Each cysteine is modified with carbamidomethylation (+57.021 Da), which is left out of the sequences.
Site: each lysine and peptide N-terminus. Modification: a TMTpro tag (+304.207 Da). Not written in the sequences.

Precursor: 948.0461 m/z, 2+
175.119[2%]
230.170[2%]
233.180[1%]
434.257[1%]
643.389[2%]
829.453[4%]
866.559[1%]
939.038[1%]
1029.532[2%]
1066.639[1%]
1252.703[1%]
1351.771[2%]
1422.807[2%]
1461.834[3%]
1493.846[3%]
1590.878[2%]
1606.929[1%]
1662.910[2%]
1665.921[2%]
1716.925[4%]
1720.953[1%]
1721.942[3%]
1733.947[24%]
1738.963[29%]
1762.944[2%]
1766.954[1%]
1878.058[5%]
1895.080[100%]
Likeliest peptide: EKAEGEVAALNR
Assignment confidence: 90%
Chemical formula: C69[13C]14H141N19[15N]4O26; Calculated monoisotopic mass: 1894.0769 Da; Share of listed intensity explained: 62%; Precursor neutral mass: 1894.078 Da; Order taken from the database: A3-E4, G5-E6
Fragment assignments:
175.119[2%] "y1"
230.170[2%] "unassigned"
233.180[1%] "unassigned"
434.257[1%] "b1"
643.389[2%] "y6"
829.453[4%] "y8"
866.559[1%] "b2"
939.038[1%] "p-H2O²⁺"
1029.532[2%] "y10"
1066.639[1%] "b4"
1252.703[1%] "b6"
1351.771[2%] "b7"
1422.807[2%] "b8"
1461.834[3%] "y11"
1493.846[3%] "b9"
1590.878[2%] "unassigned"
1606.929[1%] "b10"
1662.910[2%] "unassigned"
1665.921[2%] "unassigned"
1716.925[4%] "unassigned"
1720.953[1%] "unassigned"
1721.942[3%] "unassigned"
1733.947[24%] "unassigned"
1738.963[29%] "unassigned"
1762.944[2%] "unassigned"
1766.954[1%] "unassigned"
1878.058[5%] "unassigned"
1895.080[100%] "p"

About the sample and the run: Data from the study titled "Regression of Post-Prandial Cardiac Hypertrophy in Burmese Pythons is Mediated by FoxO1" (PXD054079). The biological material was derived from Python bivittatus. Recorded for this sample: material: heart ventricle tissue; mixed: pooled feeding timepoints (TMT multiplex). Digestion enzyme: trypsin. Instrument for these spectra: Q Exactive HF-X. Fragment m/z values are singly charged equivalents where a charge could be assigned, and as recorded otherwise.